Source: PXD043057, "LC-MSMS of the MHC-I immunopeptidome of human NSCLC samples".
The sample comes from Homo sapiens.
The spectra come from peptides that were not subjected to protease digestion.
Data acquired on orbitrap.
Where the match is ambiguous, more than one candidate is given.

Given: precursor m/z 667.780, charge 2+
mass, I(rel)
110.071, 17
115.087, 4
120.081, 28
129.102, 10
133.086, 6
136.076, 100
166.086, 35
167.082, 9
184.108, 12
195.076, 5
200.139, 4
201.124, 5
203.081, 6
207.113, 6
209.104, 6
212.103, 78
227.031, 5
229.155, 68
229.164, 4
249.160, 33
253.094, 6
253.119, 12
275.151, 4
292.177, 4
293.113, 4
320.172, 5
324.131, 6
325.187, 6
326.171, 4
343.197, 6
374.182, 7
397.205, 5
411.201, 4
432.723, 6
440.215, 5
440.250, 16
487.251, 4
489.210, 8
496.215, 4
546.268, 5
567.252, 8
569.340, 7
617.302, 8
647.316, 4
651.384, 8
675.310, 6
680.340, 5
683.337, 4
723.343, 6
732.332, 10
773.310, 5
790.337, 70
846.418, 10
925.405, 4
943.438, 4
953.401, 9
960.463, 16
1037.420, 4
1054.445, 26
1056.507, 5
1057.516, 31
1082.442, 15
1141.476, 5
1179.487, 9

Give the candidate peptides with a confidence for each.
RYPEEDYESF
Est. probability: 0.99
Close rivals: -

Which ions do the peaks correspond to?
* 166.086 = y1
* 253.119 = y2
* 320.172 = b2
* 546.268 = b4
* 675.310 = b5
* 790.337 = b6
* 953.401 = b7
* 1082.442 = b8
* 773.310 = b6-NH3
* 292.177 = a2
* 647.316 = a5
* 925.405 = a7
* 1054.445 = a8
* 120.081 = Imm-F
* 136.076 = Imm-Y
Probable second peptide in the scan: LYPNIDKDHAF (2+, m/z 666.83): y3 374.182, y4 489.210, y5 617.302, y6 732.332, y9 1056.507